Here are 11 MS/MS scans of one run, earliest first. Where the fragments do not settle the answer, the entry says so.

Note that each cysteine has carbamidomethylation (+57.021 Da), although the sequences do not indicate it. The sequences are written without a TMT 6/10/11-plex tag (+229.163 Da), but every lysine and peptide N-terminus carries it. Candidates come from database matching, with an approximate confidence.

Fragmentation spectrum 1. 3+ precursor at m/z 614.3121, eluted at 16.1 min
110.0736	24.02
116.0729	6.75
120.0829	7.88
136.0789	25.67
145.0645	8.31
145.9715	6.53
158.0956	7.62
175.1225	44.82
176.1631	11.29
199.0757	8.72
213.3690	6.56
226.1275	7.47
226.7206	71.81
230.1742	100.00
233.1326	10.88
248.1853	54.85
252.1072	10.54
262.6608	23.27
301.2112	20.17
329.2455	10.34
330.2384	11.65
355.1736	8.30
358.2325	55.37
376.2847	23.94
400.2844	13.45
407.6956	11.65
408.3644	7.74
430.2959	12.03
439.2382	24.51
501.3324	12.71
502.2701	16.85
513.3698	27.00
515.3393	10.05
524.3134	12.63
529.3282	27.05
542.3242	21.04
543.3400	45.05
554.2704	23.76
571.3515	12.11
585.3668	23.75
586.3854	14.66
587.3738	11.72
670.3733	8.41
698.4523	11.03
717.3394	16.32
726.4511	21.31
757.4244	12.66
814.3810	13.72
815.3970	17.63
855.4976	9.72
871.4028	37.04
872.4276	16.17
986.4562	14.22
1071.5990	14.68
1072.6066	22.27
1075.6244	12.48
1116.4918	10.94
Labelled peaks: 230.1742 [cleaved tag], 358.2325 [b1], 175.1225 [y1], 871.4028 [y7], 136.0789 [Y immonium], 439.2382 [y3], 554.2704 [y4], 726.4511 [b5], 542.3242 [b3], 717.3394 [y5], 986.4562 [y8], 814.3810 [y6], 524.3134 [b3-H2O], 330.2384 [a1], 407.6956 [y6²⁺], 698.4523 [a5], 855.4976 [b6], 158.0956 [y1-NH3]
Assignment: QPSAIEN(+0.98)GPYDYTR
P(correct): 0.90
Mods: deamidation on N7
Error: +16.4 ppm
Backbone bonds with an ion: 10 of 13

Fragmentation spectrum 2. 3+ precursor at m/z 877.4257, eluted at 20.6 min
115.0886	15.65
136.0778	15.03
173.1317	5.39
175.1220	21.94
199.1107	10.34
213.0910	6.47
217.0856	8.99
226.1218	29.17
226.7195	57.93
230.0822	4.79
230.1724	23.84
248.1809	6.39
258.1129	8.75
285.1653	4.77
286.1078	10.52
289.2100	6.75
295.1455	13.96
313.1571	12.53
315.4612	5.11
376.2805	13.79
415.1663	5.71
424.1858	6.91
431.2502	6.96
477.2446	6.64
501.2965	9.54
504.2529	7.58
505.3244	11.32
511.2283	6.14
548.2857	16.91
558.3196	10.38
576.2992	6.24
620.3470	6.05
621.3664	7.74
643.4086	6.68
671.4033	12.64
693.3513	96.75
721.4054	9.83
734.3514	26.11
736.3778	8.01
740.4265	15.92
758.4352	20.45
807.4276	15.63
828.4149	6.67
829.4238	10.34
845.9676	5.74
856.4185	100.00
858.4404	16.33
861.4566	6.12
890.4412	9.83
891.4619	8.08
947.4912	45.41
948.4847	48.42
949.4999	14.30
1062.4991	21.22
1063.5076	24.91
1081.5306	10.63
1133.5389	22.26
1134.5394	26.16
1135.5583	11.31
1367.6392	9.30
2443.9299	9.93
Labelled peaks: 856.4185 [b5], 693.3513 [b4], 226.1218 [int. PQ], 1134.5394 [y13 M+1], 734.3514 [y8], 1063.5076 [b7-H2O], 230.1724 [cleaved tag], 1133.5389 [y13], 175.1220 [y1], 1062.4991 [y12], 548.2857 [y6], 136.0778 [Y immonium], 295.1455 [int. PQS-H2O], 313.1571 [int. PQS], 1135.5583 [y13 M+2], 1081.5306 [b7], 890.4412 [y10], 1367.6392 [b10-NH3], 217.0856 [int. SE], 258.1129 [int. GEA], 431.2502 [b2], 289.2100 [a1], 828.4149 [a5], 477.2446 [y5], 230.0822 [int. N(+0.98)GG]
Assignment: SNFDYPQSESLAN(+0.98)GGVGEAGGTSR
P(correct): 0.90
Mods: deamidation on N13
Error: +17.4 ppm
Backbone bonds with an ion: 11 of 23

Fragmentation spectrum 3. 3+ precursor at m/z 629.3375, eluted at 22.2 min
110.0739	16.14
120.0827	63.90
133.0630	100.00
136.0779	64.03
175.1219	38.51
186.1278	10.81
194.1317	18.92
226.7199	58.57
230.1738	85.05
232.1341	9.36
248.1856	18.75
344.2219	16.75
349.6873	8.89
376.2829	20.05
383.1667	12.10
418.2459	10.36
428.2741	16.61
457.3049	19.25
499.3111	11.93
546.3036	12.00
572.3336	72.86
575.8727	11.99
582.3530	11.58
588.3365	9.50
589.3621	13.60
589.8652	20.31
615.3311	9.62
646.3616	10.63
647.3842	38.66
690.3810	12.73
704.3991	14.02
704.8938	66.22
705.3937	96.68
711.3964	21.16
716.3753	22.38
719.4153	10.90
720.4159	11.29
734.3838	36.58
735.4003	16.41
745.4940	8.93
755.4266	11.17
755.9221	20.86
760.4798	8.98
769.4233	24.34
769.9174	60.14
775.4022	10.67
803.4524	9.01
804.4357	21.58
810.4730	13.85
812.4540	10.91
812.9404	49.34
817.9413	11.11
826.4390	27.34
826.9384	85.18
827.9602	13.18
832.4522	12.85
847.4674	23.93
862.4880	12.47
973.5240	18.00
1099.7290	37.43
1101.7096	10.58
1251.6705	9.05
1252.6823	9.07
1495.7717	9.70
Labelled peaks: 230.1738 [cleaved tag], 136.0779 [Y immonium], 175.1219 [y1], 734.3838 [b5], 847.4674 [b6], 716.3753 [b5-H2O], 711.3964 [y7-CH4SO], 973.5240 [y9-CH4SO], 428.2741 [y4], 810.4730 [y8-CH4SO], 546.3036 [b3], 499.3111 [y5], 582.3530 [y6-CH4SO], 775.4022 [y7], 646.3616 [y6], 418.2459 [b2], 615.3311 [b4-H2O], 1252.6823 [y11 M+1], 1251.6705 [y11]
Assignment: GMQSTIYVEM(+15.99)APGVR at M+2
P(correct): 0.99
Mods: oxidation on M10
Backbone bonds with an ion: 10 of 14

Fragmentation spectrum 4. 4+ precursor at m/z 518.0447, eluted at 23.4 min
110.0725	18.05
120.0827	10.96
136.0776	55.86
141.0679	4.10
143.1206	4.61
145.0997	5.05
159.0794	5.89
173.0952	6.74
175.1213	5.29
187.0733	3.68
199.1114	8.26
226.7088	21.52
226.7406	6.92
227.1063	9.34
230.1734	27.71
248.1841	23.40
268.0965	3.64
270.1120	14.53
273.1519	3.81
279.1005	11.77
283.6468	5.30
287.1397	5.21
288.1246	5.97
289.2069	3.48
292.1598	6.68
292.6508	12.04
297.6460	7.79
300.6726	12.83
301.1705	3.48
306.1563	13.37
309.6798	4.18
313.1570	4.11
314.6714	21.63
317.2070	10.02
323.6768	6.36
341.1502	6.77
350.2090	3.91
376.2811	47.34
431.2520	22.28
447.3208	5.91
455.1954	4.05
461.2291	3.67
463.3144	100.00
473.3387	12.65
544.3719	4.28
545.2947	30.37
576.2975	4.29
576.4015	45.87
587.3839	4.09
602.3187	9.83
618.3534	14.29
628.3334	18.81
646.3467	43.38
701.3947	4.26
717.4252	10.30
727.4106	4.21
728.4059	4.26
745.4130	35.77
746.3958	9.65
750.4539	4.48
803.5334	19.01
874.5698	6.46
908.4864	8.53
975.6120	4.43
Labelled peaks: 463.3144 [y2], 136.0776 [Y immonium], 376.2811 [y1], 576.4015 [y3], 646.3467 [b4], 745.4130 [b5], 545.2947 [b3], 230.1734 [cleaved tag], 431.2520 [b2], 803.5334 [y6], 628.3334 [b4-H2O], 270.1120 [int. N(+0.98)AT-H2O], 618.3534 [a4], 279.1005 [int. YN(+0.98)], 717.4252 [a5], 317.2070 [b1], 908.4864 [b6], 173.0952 [int. AT], 874.5698 [y7], 288.1246 [int. N(+0.98)AT], 159.0794 [int. N(+0.98)A-CO], 287.1397 [int. TAGG], 145.0997 [int. AT-CO], 975.6120 [y8], 727.4106 [b5-H2O], 187.0733 [int. N(+0.98)A]
Assignment: SNNTVYN(+0.98)ATAGGIISK
P(correct): 0.75
Runners-up: SNNTVYNATAGGIISK at M+1 (prob. 0.10)

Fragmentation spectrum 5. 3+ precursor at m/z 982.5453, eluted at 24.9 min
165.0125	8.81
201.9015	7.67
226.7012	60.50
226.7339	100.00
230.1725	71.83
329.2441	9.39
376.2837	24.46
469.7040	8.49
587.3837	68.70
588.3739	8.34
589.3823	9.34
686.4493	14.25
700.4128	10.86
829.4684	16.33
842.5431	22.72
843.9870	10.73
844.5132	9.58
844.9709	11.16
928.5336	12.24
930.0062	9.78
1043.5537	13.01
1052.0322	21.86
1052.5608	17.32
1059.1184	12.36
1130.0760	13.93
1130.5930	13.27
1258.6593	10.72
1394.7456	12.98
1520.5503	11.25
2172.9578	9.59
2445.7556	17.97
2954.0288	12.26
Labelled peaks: 230.1725 [cleaved tag], 587.3837 [y3], 376.2837 [y1], 842.5431 [y6], 1052.0322 [b14²⁺], 829.4684 [b5], 686.4493 [y4], 1130.0760 [b16²⁺], 1130.5930 [b16²⁺ M+1], 928.5336 [b6], 700.4128 [b4], 843.9870 [y11²⁺], 1258.6593 [b9], 930.0062 [b12²⁺], 329.2441 [b1]
Assignment: VEEIEVNTDNKEEDGVVPNK at M+1
P(correct): 0.95
Mods: only the fixed ones
Backbone bonds with an ion: 10 of 19

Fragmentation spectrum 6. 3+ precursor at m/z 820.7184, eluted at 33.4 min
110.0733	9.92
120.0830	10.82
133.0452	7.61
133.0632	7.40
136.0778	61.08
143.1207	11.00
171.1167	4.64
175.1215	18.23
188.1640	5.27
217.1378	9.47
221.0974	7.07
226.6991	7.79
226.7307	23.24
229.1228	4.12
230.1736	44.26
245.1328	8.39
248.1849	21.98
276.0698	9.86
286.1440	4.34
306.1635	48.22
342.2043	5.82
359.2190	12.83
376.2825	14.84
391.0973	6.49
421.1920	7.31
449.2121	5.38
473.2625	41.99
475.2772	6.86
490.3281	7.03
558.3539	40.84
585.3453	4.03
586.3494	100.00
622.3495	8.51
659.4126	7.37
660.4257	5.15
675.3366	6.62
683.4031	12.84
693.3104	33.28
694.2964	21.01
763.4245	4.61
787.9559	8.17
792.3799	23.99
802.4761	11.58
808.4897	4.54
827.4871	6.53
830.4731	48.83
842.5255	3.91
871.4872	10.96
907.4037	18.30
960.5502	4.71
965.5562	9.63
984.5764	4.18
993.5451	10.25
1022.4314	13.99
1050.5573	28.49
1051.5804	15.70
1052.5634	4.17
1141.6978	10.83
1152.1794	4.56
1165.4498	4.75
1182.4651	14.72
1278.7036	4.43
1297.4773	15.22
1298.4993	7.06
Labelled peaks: 586.3494 [b3], 136.0778 [Y immonium], 830.4731 [b5], 306.1635 [y2], 230.1736 [cleaved tag], 473.2625 [b2], 558.3539 [a3], 693.3104 [y6], 1050.5573 [b7], 792.3799 [y7], 907.4037 [y8], 175.1215 [y1], 1297.4773 [y11], 1182.4651 [y10], 1022.4314 [y9], 683.4031 [b4], 359.2190 [b1], 802.4761 [a5], 143.1207 [int. GI-CO], 120.0830 [F immonium], 993.5451 [b6], 276.0698 [int. DC], 965.5562 [a6], 217.1378 [int. PF-CO], 245.1328 [int. PF], 133.0452 [C(cam) immonium], 421.1920 [y3], 221.0974 [int. YG], 1298.4993 [y11 M+1], 391.0973 [int. DCN(+0.98)], 449.2121 [int. YGID], 1165.4498 [y10-NH3], 171.1167 [int. GI], 286.1440 [int. GID], 229.1228 [int. ID]
Assignment: ENIPFYGIDCN(+0.98)DVGTNDMR
P(correct): 0.99
Mods: deamidation on N11
Error: +16.1 ppm
Backbone bonds with an ion: 16 of 18

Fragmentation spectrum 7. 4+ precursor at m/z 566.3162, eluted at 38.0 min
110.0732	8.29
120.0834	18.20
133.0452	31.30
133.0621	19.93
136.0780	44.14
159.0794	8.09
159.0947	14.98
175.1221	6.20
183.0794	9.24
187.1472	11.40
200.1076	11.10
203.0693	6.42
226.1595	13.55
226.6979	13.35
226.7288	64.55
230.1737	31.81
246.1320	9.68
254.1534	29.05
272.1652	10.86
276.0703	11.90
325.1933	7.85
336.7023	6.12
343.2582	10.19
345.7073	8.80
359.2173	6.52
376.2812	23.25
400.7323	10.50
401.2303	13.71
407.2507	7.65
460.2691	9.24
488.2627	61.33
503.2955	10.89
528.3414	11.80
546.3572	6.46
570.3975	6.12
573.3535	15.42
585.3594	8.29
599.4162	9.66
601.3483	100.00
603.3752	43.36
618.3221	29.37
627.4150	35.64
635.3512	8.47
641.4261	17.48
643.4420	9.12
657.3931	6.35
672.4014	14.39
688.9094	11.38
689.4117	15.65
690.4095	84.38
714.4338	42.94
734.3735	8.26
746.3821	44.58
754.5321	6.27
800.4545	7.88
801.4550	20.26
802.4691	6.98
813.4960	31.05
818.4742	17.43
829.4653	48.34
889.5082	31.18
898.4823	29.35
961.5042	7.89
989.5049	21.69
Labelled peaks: 601.3483 [b3], 690.4095 [y5], 488.2627 [b2], 829.4653 [b5], 603.3752 [y4], 714.4338 [b4], 230.1737 [cleaved tag], 133.0452 [C(cam) immonium], 889.5082 [y7], 254.1534 [int. LGT-H2O], 376.2812 [y1], 989.5049 [b6], 818.4742 [y6], 573.3535 [a3], 672.4014 [y5-H2O], 276.0703 [int. DC], 528.3414 [y3-H2O], 200.1076 [int. AQ], 272.1652 [int. LGT], 400.7323 [y6-H2O²⁺], 460.2691 [a2], 345.7073 [y5²⁺], 585.3594 [y4-H2O], 159.0794 [int. GT], 961.5042 [a6], 800.4545 [y6-H2O], 359.2173 [b1], 546.3572 [y3], 336.7023 [y5-H2O²⁺]
Assignment: EELIDCLGTIAQSGT(-18.01)SK
P(correct): 0.60
Runners-up: EELIDCLGTIAQSGTS(-18.01)K (prob. 0.30)

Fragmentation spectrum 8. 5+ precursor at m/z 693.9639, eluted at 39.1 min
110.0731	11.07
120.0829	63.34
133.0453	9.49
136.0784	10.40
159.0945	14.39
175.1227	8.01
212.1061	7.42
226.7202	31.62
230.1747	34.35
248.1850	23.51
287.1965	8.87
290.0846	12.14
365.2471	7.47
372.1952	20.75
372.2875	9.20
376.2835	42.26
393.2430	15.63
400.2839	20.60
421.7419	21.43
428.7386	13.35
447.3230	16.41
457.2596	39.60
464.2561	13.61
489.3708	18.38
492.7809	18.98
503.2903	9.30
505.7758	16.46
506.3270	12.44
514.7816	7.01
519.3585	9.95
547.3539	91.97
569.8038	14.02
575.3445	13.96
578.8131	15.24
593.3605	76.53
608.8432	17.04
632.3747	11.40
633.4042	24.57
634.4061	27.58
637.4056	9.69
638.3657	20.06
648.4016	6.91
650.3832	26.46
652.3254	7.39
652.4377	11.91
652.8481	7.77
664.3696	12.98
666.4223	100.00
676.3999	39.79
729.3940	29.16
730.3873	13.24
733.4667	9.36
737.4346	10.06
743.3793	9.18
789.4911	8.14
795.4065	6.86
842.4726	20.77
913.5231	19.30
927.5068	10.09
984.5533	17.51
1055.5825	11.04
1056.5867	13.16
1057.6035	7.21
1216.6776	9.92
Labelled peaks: 120.0829 [F immonium], 376.2835 [y1], 230.1747 [cleaved tag], 372.1952 [b4²⁺], 489.3708 [y2], 608.8432 [y8²⁺], 505.7758 [b7-H2O²⁺], 578.8131 [b8²⁺], 569.8038 [b8-H2O²⁺], 464.2561 [b6²⁺], 428.7386 [b5²⁺], 652.4377 [y3], 110.0731 [H immonium], 136.0784 [Y immonium], 927.5068 [b6], 1216.6776 [y8], 743.3793 [b4], 789.4911 [y4], 514.7816 [b7²⁺]
Assignment: HNFDLATQFFQQAVDEQPDNTHYLK at M+1
P(correct): 0.80
Runners-up: something unlisted (prob. 0.20)

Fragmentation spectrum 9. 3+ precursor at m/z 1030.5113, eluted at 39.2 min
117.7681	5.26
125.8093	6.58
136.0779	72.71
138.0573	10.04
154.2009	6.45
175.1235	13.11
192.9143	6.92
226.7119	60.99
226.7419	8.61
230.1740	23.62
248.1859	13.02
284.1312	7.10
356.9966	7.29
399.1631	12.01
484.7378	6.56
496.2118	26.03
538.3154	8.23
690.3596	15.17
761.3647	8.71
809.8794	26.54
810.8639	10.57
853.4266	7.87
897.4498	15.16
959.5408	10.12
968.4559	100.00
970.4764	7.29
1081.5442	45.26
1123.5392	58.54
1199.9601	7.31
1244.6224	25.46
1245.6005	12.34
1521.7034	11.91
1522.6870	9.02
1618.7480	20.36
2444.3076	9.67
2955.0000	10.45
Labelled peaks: 968.4559 [b6], 136.0779 [Y immonium], 1123.5392 [y9], 1081.5442 [b7], 809.8794 [y14²⁺], 496.2118 [int. PPGED], 1244.6224 [b8], 230.1740 [cleaved tag], 1618.7480 [y14], 690.3596 [b4], 897.4498 [y7], 175.1235 [y1], 399.1631 [int. PGED], 1521.7034 [y13], 1522.6870 [y13 M+1], 761.3647 [y13²⁺], 538.3154 [y4], 853.4266 [b5], 284.1312 [int. PGE]
Assignment: TEETYDIYLLPPGEDPEACQSYLR at M+1
P(correct): 0.90
Mods: only the fixed ones
Backbone bonds with an ion: 11 of 23

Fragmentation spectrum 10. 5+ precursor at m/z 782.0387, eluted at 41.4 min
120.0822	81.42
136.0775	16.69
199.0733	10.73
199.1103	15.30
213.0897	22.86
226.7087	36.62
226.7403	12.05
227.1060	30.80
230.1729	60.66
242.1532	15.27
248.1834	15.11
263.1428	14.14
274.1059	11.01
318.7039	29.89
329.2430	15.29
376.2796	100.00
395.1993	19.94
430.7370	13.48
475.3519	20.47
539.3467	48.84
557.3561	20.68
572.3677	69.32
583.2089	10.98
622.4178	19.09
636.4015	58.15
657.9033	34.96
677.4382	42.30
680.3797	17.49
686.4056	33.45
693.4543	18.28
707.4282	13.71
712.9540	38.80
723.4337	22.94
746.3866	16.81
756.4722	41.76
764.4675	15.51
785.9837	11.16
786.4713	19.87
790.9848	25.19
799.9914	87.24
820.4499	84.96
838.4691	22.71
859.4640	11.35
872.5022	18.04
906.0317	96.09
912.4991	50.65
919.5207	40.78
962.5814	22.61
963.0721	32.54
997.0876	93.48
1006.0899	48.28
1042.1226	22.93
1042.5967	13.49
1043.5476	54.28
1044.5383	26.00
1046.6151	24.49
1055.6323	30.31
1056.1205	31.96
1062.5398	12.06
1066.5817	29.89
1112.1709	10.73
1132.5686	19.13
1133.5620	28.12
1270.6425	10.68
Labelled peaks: 376.2796 [y1], 906.0317 [b13²⁺], 997.0876 [b15-H2O²⁺], 799.9914 [b11²⁺], 820.4499 [y5], 120.0822 [F immonium], 572.3677 [b6²⁺], 230.1729 [cleaved tag], 636.4015 [y3], 539.3467 [y2], 1006.0899 [b15²⁺], 677.4382 [b8²⁺], 756.4722 [b10²⁺], 919.5207 [y6], 712.9540 [b9²⁺], 963.0721 [b14²⁺ M+1], 1056.1205 [b16²⁺ M+1], 1055.6323 [b16²⁺], 318.7039 [y3²⁺], 1066.5817 [y7], 790.9848 [b11-H2O²⁺], 1046.6151 [b16-H2O²⁺], 723.4337 [y4], 213.0897 [int. PD], 962.5814 [b14²⁺], 786.4713 [b5], 136.0775 [Y immonium], 329.2430 [b1], 242.1532 [int. LQ], 274.1059 [int. DSA], 1112.1709 [b17²⁺]
Assignment: VNITEKPIASSPDLSVLQSEDSAFVD(-18.01)SPYK
P(correct): 0.80
Runners-up: something unlisted (prob. 0.20)

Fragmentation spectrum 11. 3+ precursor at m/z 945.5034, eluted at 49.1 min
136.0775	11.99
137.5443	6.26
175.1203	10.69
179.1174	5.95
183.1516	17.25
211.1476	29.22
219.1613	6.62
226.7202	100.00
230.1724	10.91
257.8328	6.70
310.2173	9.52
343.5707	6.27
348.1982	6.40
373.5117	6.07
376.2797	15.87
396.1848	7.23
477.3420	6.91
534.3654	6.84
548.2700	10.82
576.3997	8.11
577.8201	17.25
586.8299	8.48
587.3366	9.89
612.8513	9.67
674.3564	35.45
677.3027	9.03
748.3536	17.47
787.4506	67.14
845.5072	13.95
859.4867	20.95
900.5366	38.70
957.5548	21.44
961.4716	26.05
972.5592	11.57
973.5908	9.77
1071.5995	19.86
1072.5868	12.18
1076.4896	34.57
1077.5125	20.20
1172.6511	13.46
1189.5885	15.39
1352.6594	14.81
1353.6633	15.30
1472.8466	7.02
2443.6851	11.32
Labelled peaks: 787.4506 [b5], 900.5366 [b6], 674.3564 [b4], 1076.4896 [y10], 211.1476 [int. PL], 961.4716 [y9], 957.5548 [b7], 1071.5995 [b8], 748.3536 [y7], 183.1516 [int. PL-CO], 1189.5885 [y11], 1353.6633 [y12 M+1], 1352.6594 [y12], 1172.6511 [b9], 1072.5868 [b8 M+1], 136.0775 [Y immonium], 230.1724 [cleaved tag], 548.2700 [y5], 175.1203 [y1], 310.2173 [int. PLV], 677.3027 [y6]
Assignment: DVTELIGNTPLVYLN(+0.98)NVAEGCVGR at M+1
P(correct): 0.90
Mods: deamidation on N15
Backbone bonds with an ion: 14 of 23

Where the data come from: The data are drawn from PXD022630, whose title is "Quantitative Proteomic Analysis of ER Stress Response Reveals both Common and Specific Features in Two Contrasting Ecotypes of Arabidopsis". The biological material was derived from Arabidopsis thaliana. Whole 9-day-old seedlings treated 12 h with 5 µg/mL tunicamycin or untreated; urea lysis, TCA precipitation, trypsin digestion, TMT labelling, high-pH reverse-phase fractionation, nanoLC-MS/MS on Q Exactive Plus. The sample: material: whole seedlings. enzyme=trypsin. Peptides were fragmented with HCD.